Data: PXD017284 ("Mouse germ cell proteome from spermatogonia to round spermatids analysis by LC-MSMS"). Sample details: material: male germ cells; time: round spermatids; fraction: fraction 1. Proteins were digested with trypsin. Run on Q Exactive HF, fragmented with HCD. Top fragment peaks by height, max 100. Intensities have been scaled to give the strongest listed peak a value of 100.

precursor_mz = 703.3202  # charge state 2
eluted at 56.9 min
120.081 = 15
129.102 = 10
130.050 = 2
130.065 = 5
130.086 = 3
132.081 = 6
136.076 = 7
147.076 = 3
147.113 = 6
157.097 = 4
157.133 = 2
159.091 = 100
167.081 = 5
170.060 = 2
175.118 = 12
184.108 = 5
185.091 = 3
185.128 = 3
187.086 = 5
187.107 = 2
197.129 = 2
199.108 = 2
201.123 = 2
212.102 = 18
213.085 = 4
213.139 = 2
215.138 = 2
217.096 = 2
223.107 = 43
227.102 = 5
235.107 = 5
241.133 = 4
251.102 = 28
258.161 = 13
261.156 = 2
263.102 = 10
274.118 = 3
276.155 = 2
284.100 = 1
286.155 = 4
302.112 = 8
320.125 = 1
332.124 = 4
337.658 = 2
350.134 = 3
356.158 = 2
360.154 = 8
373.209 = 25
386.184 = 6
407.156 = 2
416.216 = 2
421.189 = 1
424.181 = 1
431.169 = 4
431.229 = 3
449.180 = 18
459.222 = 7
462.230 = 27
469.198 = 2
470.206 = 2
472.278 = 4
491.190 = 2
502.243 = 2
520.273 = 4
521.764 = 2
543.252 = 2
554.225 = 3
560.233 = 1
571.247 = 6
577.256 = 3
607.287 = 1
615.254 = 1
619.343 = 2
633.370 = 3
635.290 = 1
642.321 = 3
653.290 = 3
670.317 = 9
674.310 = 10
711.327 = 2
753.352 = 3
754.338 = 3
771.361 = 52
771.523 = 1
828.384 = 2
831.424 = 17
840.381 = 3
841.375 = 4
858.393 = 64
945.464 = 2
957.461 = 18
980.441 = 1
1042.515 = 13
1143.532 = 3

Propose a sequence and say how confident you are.
FDWVSPPDGTER
Probability correct: 99%

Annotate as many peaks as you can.
159.091 = imm(W); 858.393 = y(8); 771.361 = y(7); 462.230 = y(4); 449.180 = b(3); 957.461 = y(9); 120.081 = imm(F); 258.161 = int. WV-CO; 175.118 = y(1); 263.102 = b(2); 674.310 = y(6); 302.112 = int. DW; 386.184 = y(7)++; 235.107 = a(2); 167.081 = int. SP-H2O; 286.155 = int. WV; 157.097 = int. SP-CO; 213.085 = int. PD; 431.169 = b(3)-H2O; 754.338 = y(7)-NH3; 1143.532 = y(10); 577.256 = y(5); 185.091 = int. SP; 274.118 = int. DW-CO; 840.381 = y(8)-H2O; 753.352 = y(7)-H2O; 187.107 = int. VS; 337.658 = y(6)++; 421.189 = a(3); 560.233 = y(5)-NH3
Probably mixed in: SYIPNPDFVPEK [z=2] - 147.113 = y(1); 251.102 = b(2); 276.155 = y(2); 373.209 = y(3); 472.278 = y(4); 619.343 = y(5); 831.424 = y(7); 945.464 = y(8); 1042.515 = y(9)